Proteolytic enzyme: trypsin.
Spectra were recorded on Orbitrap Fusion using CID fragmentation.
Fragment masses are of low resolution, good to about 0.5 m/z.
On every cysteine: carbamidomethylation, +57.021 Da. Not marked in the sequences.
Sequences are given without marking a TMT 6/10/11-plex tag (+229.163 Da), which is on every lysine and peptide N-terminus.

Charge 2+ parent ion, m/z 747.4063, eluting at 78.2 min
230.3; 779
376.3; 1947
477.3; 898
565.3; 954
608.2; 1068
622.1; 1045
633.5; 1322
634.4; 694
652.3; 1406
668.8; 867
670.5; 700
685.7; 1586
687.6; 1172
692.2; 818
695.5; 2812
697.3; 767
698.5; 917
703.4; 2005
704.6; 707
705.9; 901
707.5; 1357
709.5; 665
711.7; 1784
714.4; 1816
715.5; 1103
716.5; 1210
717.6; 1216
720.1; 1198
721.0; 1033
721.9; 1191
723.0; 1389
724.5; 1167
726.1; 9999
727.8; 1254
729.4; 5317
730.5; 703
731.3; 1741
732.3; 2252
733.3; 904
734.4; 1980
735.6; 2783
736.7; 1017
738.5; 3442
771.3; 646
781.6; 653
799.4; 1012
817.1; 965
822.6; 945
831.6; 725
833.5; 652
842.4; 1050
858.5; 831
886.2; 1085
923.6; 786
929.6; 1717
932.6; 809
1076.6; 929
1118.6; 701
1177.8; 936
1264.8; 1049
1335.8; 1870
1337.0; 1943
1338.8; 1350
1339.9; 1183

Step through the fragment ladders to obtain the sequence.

Precursor m/z 747.4063 at 2+ works out to 1492.798 Da neutral mass.

We read the y series from the C-terminus, starting from water plus a proton (19.018):
y1 376.3: +357.3 = K(+229.16)
y2 477.3: +101.0 = T
y3 608.2: +130.9 = M
y4 695.5: +87.3 = S
y5 842.4: +146.9 = F
y6 929.6: +87.2 = S
y7 1076.6: +147.0 = F
y8 1177.8: +101.2 = T
From the last y ion up to MH+: 316.0 = S with the terminal +229.16

Take a proton (1.007) as the start and read the b series from the N-terminus:
b? 565.3: +564.3 = residues left unassigned
b? 652.3: +87.0 = S
b? 799.4: +147.1 = F
b? 1118.6: +319.2 = a gap (could be R + Y, in either order)
Interval from the last b ion to the full peptide (MH+ less H2O): 357.2 = K(+229.16)

Calculated mass 1492.800 Da; matched peptide STFSFSMTK.

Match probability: 0.99
Peak labels: {"376.3": "y1", "477.3": "y2", "565.3": "b3", "608.2": "y3", "652.3": "b4", "695.5": "y4", "738.5": "parent-H2O^2", "771.3": "a5", "781.6": "b5-H2O", "799.4": "b5", "842.4": "y5", "929.6": "y6", "1076.6": "y7", "1118.6": "b8", "1177.8": "y8"}